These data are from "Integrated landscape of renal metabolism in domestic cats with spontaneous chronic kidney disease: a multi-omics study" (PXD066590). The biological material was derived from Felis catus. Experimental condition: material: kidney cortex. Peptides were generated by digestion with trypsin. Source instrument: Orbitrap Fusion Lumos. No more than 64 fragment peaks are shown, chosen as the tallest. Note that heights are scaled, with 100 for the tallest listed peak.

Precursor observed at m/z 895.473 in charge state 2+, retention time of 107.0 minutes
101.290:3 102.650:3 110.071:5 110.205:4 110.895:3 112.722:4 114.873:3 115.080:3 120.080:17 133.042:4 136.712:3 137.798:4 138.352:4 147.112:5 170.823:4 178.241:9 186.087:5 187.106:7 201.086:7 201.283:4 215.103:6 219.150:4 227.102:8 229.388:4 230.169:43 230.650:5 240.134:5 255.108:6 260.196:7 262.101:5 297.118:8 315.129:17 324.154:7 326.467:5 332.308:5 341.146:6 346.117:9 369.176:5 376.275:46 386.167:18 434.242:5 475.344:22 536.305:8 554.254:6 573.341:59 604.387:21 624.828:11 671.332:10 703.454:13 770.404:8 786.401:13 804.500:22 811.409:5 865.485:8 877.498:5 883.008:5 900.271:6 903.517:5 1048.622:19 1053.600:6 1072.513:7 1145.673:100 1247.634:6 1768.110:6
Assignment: AENAC(+57.02)VPPFTVEVK(+229.16)
Estimated confidence: near certain, 99%
PTMs: carbamidomethylation on C5 and a TMT 6/10/11-plex tag on K14 | Theoretical neutral mass: 1788.9283 Da | Bonds covered: 10 of 13 | Taxon: Felis catus | Residues whose order the peaks leave open: A1-E2, C5-V6, P8-F9
Peak assignments: y8 (1145.673) | y8++ (573.341) | y1 (376.275) | tag ion (230.169) | y2 (475.344) | y5 (804.500) | y3 (604.387) | y7 (1048.622) | b4 (386.167) | immonium F (120.080) | b3 (315.129) | y4 (703.454) | internal-NAC(+57.02) (346.117) | b3-H2O (297.118) | b2 (201.086) | internal-NA (186.087) | immonium C(cam) (133.042)